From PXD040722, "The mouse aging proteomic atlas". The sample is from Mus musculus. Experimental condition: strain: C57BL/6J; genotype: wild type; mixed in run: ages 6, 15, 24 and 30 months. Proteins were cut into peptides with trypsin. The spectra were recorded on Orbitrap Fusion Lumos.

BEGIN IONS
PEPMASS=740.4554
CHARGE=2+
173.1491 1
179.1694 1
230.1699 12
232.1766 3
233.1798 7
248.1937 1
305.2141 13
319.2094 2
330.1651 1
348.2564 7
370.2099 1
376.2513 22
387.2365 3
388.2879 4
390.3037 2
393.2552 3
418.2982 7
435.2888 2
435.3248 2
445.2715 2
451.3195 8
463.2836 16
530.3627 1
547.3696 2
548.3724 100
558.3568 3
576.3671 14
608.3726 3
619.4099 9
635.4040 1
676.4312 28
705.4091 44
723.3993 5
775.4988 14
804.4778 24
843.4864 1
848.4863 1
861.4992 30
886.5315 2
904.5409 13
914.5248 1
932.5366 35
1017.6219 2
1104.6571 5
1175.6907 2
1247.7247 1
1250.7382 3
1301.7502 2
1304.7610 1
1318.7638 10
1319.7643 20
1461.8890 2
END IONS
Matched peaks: cleaved tag at 305.2141, internal SLE at 330.1651, a1 at 348.2564, b1 at 376.2513, a2 at 435.2888, b2-18 at 445.2715, y1 at 451.3195, b2 at 463.2836, y2-18 at 530.3627, y2 at 548.3724, b3-18 at 558.3568, b3 at 576.3671, y3 at 619.4099, y4 at 676.4312, b4 at 705.4091, y5 at 775.4988, b5 at 804.4778, b6-18 at 843.4864, b6 at 861.4992, y6-18 at 886.5315, y6 at 904.5409, b7-18 at 914.5248, b7 at 932.5366, y7 at 1017.6219, y8 at 1104.6571
Peptide candidates:
1. [TMTpro]-ASLEVGAPK[TMTpro] - 99%
PTMs: a TMTpro tag on the N-terminus and a TMTpro tag on K9; Molecular formula: C54[13C]14H116N12[15N]4O19; Precursor mass error: +0.6 ppm; Matched intensity: 79%; Backbone bonds with an ion: 8 of 8; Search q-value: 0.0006; Protein's organism: Mus musculus; Specificity: one end was not made by the enzyme; Order not fixed by the main ion series: none